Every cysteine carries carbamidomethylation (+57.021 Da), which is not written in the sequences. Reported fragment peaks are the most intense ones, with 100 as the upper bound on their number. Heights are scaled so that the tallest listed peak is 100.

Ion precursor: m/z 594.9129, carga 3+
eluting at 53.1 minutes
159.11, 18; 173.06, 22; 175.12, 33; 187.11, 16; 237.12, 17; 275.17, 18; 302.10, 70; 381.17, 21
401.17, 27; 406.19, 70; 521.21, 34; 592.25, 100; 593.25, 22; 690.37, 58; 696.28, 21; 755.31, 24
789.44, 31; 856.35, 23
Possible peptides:
  HGWGGSNSSGTYADACR [99%]
Molecular formula: C72H103N25O27S
Calculated monoisotopic mass: 1781.7176 Da
Mass error: -0.4 ppm
Explained intensity: 52%
Cleavages seen: 8 of 16
Order taken from the database: H1-W3, G4-N7, S8-G10, A15-C16
Marked peaks:
mz,ion
175.12,y_1
406.19,y_3
521.21,y_4
592.25,y_5
755.31,y_6
856.35,y_7
381.17,b_3
696.28,b_7

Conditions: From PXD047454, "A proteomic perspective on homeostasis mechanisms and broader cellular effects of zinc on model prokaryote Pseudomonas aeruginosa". The origin of the sample is Pseudomonas aeruginosa PAO1. The sample: material: cells; medium: M9 minimal medium; time: 16 h (mid-log phase). Protein cleavage by trypsin. Instrument: Q Exactive.